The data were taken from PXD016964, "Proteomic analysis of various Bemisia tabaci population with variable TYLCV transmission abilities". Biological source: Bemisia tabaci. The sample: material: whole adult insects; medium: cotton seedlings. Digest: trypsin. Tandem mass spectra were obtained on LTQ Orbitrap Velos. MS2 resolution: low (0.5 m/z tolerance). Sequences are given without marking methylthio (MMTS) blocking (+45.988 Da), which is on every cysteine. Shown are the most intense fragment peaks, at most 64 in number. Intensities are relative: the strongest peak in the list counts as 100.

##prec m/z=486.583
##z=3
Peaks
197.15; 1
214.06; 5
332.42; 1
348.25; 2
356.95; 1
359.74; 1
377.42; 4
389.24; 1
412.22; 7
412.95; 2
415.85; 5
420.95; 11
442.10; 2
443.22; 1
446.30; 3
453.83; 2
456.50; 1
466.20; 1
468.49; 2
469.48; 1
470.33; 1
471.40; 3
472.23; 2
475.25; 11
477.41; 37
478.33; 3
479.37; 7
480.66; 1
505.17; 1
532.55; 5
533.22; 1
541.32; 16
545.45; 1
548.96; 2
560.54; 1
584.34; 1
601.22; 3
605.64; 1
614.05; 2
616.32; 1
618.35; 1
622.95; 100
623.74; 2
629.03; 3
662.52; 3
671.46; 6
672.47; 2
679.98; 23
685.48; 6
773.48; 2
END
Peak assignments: 420.95 = y7^2, 477.41 = y8^2 +I, 541.32 = y9^2 +Q, 622.95 = y10^2 +Y, 679.98 = y11^2 +N, 601.22 = b5-17
Best candidate: VNYQIQQQSHGR (probable, 90%)
Modifications: none | Explained intensity: 63% | Backbone bonds with an ion: 5 of 11 | From protein: Large ribosomal subunit protein bL21m (BEMITA_LOCUS2145, A0A9N9ZZI5) | Protein positions: 68-79 | Measured neutral mass: 1456.727 Da | Residues whose order the peaks leave open: Q6-R12